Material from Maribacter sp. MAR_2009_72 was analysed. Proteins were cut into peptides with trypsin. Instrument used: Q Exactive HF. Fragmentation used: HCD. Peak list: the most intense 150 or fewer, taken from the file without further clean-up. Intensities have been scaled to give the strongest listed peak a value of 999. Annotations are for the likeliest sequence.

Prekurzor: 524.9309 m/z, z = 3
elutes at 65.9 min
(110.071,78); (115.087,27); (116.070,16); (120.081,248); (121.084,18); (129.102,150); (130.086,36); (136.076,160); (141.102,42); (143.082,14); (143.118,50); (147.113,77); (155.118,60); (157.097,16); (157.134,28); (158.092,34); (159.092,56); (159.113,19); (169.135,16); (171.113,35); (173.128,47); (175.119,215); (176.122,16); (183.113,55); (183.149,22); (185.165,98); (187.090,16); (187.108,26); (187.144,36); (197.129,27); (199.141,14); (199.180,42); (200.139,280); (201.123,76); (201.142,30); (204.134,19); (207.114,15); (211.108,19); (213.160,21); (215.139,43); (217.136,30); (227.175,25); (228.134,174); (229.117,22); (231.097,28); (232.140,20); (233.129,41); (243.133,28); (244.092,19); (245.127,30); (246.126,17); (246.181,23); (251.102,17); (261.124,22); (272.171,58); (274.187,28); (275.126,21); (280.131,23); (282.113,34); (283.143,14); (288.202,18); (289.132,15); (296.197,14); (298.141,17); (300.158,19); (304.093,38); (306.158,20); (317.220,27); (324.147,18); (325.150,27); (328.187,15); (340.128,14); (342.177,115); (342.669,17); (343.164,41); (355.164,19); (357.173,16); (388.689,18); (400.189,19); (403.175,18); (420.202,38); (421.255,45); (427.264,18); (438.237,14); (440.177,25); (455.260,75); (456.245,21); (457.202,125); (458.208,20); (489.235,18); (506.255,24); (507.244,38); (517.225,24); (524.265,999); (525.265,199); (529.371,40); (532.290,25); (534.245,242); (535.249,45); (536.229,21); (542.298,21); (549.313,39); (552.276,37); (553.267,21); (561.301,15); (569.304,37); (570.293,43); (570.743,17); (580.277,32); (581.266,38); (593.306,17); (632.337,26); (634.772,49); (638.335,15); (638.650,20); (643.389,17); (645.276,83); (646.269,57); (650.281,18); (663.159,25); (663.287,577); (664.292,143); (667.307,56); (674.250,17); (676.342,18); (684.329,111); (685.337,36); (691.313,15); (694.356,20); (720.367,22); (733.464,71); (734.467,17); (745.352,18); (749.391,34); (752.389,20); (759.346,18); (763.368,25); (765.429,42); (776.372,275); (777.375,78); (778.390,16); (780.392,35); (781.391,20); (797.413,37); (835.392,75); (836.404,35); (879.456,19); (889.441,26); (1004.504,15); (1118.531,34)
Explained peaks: 175.12 [y1] | 306.16 [y2] | 420.20 [y3] | 534.25 [y4] | 663.29 [y5] | 776.37 [y6] | 388.69 [y6++] | 1118.53 [y9] | 228.13 [b2] | 342.18 [b3] | 455.26 [b4] | 569.30 [b5] | 684.33 [b6] | 797.41 [b7] | 158.09 [y1-NH3] | 289.13 [y2-NH3] | 403.18 [y3-NH3] | 645.28 [y5-H2O] | 759.35 [y6-NH3] | 211.11 [b2-NH3] | 325.15 [b3-NH3] | 438.24 [b4-NH3] | 552.28 [b5-NH3] | 667.31 [b6-NH3] | 780.39 [b7-NH3] | 200.14 [a2] | 427.26 [a4] | 199.18 [int(LI-CO)] | 201.12 [int(DL-CO)] | 215.14 [int(IE-CO)] | 227.18 [int(LI)] | 229.12 [int(DL)] | 243.13 [int(IE)] | 244.09 [int(EN)] | 343.16 [int(IND)] | 456.25 [int(INDL)] | 457.20 [int(NIND)] | 176.12 [y1 isotope] | 201.14 [a2 isotope] | 458.21 [int(NIND) isotope] | 535.25 [y4 isotope] | 664.29 [y5 isotope] | 685.34 [b6 isotope] | 777.38 [y6 isotope] | 781.39 [b7-NH3 isotope]
Best hit: NININDLIENNMR - 99%
Formula: C64H109N21O23S; Monoisotopic mass: 1571.7726 Da; Precursor mass error: -1.1 ppm; Matched intensity: 43%; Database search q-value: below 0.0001; Measured neutral mass: 1571.771 Da; Residues the ladder does not order: N1-I2